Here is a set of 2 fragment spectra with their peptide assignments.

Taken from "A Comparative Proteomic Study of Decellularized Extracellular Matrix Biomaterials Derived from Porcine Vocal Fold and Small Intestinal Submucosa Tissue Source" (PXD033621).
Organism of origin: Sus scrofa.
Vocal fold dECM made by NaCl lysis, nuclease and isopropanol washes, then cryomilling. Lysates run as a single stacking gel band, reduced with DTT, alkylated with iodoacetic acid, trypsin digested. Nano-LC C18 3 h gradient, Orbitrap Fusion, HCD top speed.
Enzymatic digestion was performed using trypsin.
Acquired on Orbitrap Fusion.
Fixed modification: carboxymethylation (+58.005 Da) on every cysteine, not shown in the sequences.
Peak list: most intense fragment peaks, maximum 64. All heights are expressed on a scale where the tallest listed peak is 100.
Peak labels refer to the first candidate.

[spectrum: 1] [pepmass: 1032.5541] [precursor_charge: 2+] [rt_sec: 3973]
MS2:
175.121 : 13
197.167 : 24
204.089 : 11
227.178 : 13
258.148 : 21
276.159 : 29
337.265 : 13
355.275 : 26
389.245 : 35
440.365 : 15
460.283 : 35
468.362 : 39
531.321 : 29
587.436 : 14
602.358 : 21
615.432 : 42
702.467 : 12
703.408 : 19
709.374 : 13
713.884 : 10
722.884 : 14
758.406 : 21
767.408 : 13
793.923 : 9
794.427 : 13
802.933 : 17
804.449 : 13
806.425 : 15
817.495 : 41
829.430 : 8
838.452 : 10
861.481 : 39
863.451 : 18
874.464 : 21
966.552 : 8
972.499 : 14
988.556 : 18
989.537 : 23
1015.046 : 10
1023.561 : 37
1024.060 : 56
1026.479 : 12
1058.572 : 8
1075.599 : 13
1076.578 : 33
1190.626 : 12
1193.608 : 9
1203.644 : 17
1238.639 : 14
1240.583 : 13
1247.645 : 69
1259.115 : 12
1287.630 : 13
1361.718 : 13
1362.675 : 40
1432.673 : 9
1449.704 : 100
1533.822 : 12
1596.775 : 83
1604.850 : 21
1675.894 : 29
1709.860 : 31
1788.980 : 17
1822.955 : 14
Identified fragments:
* 227.18 = internal LL
* 258.15 = y2-H2O
* 276.16 = y2
* 337.27 = b3-H2O
* 355.28 = b3
* 389.25 = y3
* 440.37 = a4
* 460.28 = y4
* 468.36 = b4
* 531.32 = y5
* 587.44 = a5
* 602.36 = y6
* 615.43 = b5
* 702.47 = b6
* 703.41 = y7
* 722.88 = b14-H2O++
* 758.41 = b15-H2O++
* 767.41 = b15++
* 793.92 = b16-H2O++
* 794.43 = b16-NH3++
* 802.93 = b16++
* 804.45 = y8
* 817.50 = b7
* 829.43 = b17-H2O++
* 838.45 = b17++
* 861.48 = y9
* 972.50 = y10-NH3
* 988.56 = b9
* 989.54 = y10
* 1023.56 = parent-H2O++
* 1024.06 = parent-NH3++
* 1058.57 = b10-NH3
* 1075.60 = b10
* 1076.58 = y11
* 1190.63 = y12
* 1203.64 = b11
* 1247.65 = y13
* 1361.72 = b13
* 1362.68 = y14
* 1432.67 = y15-NH3
* 1449.70 = y15
* 1533.82 = b15
* 1596.78 = y16
* 1604.85 = b16
* 1675.89 = b17
* 1709.86 = y17
* 1788.98 = b18
* 1822.96 = y18
First choice: KLLLFSDGNSQGTTAAAIEK, probability 99%
PTMs: none | Neutral mass: 2063.094 Da

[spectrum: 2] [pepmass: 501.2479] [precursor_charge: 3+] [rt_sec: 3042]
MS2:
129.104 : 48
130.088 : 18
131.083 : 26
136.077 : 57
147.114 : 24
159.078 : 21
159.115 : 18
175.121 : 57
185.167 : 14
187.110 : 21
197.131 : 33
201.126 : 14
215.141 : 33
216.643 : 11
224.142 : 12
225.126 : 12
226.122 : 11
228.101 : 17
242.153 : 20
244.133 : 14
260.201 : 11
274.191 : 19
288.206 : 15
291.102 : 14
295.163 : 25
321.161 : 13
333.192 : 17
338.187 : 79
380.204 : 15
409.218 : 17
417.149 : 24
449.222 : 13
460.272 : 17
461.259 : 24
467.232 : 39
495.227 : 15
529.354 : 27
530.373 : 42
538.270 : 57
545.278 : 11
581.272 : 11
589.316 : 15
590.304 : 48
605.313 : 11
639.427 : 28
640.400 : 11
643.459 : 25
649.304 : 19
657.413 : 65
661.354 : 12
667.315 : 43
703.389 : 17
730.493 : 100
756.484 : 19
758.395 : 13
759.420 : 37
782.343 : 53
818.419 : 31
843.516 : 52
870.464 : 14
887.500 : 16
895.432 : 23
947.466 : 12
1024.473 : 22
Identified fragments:
* 136.08 = immonium Y
* 175.12 = y1
* 224.14 = b2-H2O
* 225.13 = b2-NH3
* 242.15 = b2
* 295.16 = b5-H2O++
* 321.16 = y2-NH3
* 338.19 = y2
* 409.22 = b7-H2O++
* 449.22 = y3-H2O
* 460.27 = b4-H2O
* 461.26 = b4-NH3
* 467.23 = y3
* 495.23 = internal HELD
* 538.27 = y4
* 581.27 = y9++
* 589.32 = b5-H2O
* 590.30 = b5-NH3
* 649.30 = y5-H2O
* 667.32 = y5
* 703.39 = b6-NH3
* 782.34 = y6
* 818.42 = b7-NH3
* 895.43 = y7
* 947.47 = b8-NH3
* 1024.47 = y8
First choice: QLVHELDEAEYR, probability 99%
PTMs: none | Neutral mass: 1500.722 Da